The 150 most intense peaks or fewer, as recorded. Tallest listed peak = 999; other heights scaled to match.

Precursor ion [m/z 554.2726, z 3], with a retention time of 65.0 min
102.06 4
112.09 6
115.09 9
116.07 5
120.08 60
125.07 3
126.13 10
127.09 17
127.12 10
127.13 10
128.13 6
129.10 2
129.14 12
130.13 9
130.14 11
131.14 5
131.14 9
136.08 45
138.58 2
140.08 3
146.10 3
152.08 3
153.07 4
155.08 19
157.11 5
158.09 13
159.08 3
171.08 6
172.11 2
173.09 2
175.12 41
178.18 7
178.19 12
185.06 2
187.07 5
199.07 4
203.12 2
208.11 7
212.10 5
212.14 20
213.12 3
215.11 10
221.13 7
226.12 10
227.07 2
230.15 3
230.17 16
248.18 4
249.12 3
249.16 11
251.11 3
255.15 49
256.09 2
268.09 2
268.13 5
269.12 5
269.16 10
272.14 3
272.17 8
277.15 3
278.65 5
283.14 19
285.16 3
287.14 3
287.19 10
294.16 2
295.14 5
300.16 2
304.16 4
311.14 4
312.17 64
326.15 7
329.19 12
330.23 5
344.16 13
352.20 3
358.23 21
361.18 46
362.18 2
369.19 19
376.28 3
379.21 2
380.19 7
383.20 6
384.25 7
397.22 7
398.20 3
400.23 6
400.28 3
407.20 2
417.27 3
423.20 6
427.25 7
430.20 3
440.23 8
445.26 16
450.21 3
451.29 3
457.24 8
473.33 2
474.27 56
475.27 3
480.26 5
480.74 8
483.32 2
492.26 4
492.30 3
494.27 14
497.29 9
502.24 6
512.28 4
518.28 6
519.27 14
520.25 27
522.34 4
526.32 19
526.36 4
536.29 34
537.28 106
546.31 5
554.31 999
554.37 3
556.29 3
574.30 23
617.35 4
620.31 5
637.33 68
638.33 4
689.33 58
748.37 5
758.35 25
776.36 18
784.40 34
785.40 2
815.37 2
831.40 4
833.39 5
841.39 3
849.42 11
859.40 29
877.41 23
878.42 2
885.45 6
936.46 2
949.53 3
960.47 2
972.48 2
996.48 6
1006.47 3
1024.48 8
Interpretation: [TMT6plex]-QSEDSTFYLGER
How sure: 99%
PTMs: a TMT 6/10/11-plex tag on the N-terminus
Calculated mass: 1659.7943 Da
Precursor mass error: +1.0 ppm
Matched intensity: 33%
Bonds covered: 11 of 11
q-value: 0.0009
Measured neutral mass: 1659.796 Da
Identified fragments: y5 (637.33) | immonium F (120.08) | b4 (689.33) | y4 (474.27) | y3 (361.18) | immonium Y (136.08) | y1 (175.12) | y6 (784.40) | b6-H2O (859.40) | b5-H2O (758.35) | b6 (877.41) | b3 (574.30) | b1 (358.23) | int(FY-CO) (283.14) | b5 (776.36) | intact tag (230.17) | b2 (445.26) | y1-NH3 (158.09) | y3-NH3 (344.16) | tag reporter (129.14) | tag reporter (130.14) | a6 (849.42) | int(YL-CO) (249.16) | tag reporter (127.13) | tag reporter (127.12) | tag reporter (126.13) | tag reporter (131.14) | tag reporter (130.13) | y4-NH3 (457.24) | b7 (1024.48) | b2-H2O (427.25) | int(TF-CO) (221.13) | tag reporter (128.13) | immonium R-NH3 (112.09) | y7 (885.45) | a7 (996.48) | a1 (330.23) | tag reporter (131.14) | a3 (546.31) | y1-H2O (157.11) | int(GE) (187.07) | y5-NH3 (620.31) | a5 (748.37) | int(FY) (311.14) | immonium E (102.06) | y2 (304.16) | y5 13C (638.33) | int(GE-CO) (159.08) | y2-NH3 (287.14) | b7-H2O (1006.47) | b3-H2O (556.29) | a2 (417.27) | y4 13C (475.27) | int(YL) (277.15) | int(TF) (249.12) | y8 (972.48) | y3 13C (362.18) | int(LGE) (300.16) | b6 13C (878.42) | y6 13C (785.40)

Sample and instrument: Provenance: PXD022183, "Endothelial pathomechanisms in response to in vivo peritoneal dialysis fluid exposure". The specimen is from Homo sapiens. The digesting enzyme was trypsin. MS instrument: Q Exactive | fragmentation: HCD.